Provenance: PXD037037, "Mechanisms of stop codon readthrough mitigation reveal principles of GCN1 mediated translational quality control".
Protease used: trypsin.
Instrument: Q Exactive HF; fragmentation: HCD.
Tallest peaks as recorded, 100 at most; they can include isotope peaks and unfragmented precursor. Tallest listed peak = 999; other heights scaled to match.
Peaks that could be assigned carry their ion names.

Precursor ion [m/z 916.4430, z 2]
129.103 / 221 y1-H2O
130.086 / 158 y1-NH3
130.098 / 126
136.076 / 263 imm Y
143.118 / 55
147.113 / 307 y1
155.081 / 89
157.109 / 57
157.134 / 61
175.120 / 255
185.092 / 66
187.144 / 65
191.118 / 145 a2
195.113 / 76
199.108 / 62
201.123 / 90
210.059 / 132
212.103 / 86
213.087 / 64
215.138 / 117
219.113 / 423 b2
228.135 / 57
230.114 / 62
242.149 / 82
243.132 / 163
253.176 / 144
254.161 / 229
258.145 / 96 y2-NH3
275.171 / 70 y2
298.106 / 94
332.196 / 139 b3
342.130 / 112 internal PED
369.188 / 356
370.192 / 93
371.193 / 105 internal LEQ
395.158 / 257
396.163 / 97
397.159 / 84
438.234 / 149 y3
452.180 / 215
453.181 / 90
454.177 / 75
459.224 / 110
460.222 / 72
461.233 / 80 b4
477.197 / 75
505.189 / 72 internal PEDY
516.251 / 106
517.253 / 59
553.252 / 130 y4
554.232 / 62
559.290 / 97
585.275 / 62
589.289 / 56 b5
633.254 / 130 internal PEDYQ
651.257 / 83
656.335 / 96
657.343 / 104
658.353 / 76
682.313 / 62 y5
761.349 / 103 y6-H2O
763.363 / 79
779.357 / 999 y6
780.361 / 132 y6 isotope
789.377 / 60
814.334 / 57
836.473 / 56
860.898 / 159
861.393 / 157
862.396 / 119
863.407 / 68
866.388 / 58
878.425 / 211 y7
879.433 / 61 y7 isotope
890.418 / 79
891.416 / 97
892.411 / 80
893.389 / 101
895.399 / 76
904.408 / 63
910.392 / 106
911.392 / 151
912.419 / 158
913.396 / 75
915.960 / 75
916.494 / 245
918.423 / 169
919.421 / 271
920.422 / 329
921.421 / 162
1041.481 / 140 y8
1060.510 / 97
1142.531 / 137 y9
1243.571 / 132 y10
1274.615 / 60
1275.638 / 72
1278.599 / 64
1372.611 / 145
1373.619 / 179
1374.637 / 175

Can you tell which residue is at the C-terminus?
Lysine, symbol K.

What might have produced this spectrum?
{"FALEQTTYVPEDYQK": "confident"}

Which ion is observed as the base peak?
The peak at m/z 779.357 is assigned to y6, which represents the last 6 residues (PEDYQK), charge 1+.

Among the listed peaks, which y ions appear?
y1, y2, y3, y4, y5, y6, y7, y8, y9 and y10.